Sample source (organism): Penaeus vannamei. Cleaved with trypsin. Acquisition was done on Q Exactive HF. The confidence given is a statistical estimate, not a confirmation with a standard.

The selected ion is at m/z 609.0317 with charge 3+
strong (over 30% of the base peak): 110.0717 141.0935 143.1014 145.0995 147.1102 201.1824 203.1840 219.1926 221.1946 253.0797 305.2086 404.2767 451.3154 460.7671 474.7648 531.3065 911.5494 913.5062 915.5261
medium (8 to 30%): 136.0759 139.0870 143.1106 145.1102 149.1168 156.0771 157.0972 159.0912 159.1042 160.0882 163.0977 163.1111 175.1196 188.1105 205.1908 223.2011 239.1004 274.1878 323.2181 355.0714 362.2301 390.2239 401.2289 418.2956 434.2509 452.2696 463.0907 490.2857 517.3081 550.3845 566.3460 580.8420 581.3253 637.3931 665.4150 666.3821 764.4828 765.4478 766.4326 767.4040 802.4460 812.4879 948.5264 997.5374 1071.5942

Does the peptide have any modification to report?
Yes. On the peptide: an iTRAQ 8-plex tag on the N-terminus and an iTRAQ 8-plex tag on K10.

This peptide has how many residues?
Residue count: 10.

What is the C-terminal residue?
Lysine (K)

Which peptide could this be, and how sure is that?
(itraq8)-REPNFLVVDK(itraq8)
Confidence in the match: high, 99%

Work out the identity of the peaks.
m/z 401.2289: b4++
m/z 451.3154: y1
m/z 474.7648: b5++
m/z 531.3065: b6++
m/z 566.3460: y2
m/z 580.8420: b7++
m/z 665.4150: y3
m/z 764.4828: y4
m/z 948.5264: b5